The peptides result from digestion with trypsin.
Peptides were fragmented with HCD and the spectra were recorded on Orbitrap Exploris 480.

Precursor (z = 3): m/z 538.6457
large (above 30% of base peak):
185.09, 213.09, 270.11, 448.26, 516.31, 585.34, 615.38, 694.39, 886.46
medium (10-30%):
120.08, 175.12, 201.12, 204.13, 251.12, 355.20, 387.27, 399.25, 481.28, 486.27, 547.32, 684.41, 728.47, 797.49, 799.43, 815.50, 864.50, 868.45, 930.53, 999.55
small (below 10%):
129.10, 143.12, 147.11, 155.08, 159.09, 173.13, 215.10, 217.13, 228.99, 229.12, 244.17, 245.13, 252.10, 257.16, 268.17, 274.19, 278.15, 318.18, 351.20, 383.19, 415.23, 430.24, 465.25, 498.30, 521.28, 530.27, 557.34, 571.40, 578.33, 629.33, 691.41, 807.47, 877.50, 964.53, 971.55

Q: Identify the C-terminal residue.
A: R, that is, arginine.

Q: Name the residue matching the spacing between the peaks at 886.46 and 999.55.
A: The distance between the peaks is 113.09, which fits the residue mass of leucine or isoleucine (L/I), 113.08.

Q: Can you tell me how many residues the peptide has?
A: 14 residues.

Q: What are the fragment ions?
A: SL-CO internal (173.13), y_1 (175.12), SL internal (201.12), VD internal (215.10), EV internal (229.12), y_2-NH3 (257.16), y_2 (274.19), y_3 (387.27), y_7-H2O++ (399.25), b_4 (486.27), y_4-H2O (498.30), y_4 (516.31), a_5 (557.34), b_5 (585.34), y_5 (615.38), b_6 (684.41), y_6 (728.47), y_7-H2O (797.49), b_7 (799.43), y_7 (815.50), b_8-H2O (868.45), b_8 (886.46), y_8 (930.53), a_9 (971.55), b_9 (999.55)

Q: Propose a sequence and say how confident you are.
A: SRLEVVDSLVELVR
Conf.: 99%